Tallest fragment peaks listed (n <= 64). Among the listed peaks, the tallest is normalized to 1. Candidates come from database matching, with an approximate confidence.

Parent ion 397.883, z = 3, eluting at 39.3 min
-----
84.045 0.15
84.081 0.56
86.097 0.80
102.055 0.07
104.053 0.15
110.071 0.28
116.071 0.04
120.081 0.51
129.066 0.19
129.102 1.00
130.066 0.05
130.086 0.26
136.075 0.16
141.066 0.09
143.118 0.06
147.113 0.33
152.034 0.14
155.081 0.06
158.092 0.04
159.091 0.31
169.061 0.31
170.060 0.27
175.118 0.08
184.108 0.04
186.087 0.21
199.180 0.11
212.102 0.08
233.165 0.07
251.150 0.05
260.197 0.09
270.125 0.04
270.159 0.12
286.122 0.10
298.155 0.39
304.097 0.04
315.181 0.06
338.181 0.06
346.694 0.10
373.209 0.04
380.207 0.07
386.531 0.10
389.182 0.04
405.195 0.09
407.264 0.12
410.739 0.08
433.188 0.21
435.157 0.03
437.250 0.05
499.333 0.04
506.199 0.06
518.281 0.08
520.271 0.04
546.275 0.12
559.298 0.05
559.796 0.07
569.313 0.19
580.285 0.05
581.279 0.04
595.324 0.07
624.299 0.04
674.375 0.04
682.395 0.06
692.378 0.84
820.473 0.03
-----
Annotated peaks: 84.045 imm Q-NH3 | 84.081 imm K-NH3 | 86.097 imm L/I | 104.053 imm M | 120.081 imm F | 129.102 y1-H2O | 130.086 y1-NH3 | 147.113 y1 | 155.081 int. PG | 158.092 a2 | 159.091 imm W | 169.061 b2-NH3 | 186.087 b2 | 260.197 y2 | 286.122 int. PGM | 315.181 int. WK | 338.181 y6-NH3^2+ | 346.694 y6^2+ | 407.264 y3 | 410.739 y7^2+ | 433.188 int. PGMF | 546.275 int. PGMFI | 559.298 y9-NH3^2+ | 580.285 b5-NH3 | 595.324 y5 | 692.378 y6 | 820.473 y7
Candidate sequences:
  GQWKPGMFIK (0.99)
PTMs: none
Monoisotopic mass: 1190.6270 Da
Cleavages seen: 7 of 9
Precursor neutral mass: 1190.627 Da
Order taken from the database: G1-Q2, G6-M7

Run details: The sample originates from Maribacter sp. MAR_2009_72. The sample: strain: MAR_2009_72 (DSM 29384); material: cells; medium: HaHa_100V with 0.3 g/L casamino acids; treatment: galactose; dose: 2 g/L; time: harvest at OD600 0.25. Digested with trypsin. Spectra were acquired by HCD fragmentation; the instrument was Q Exactive HF.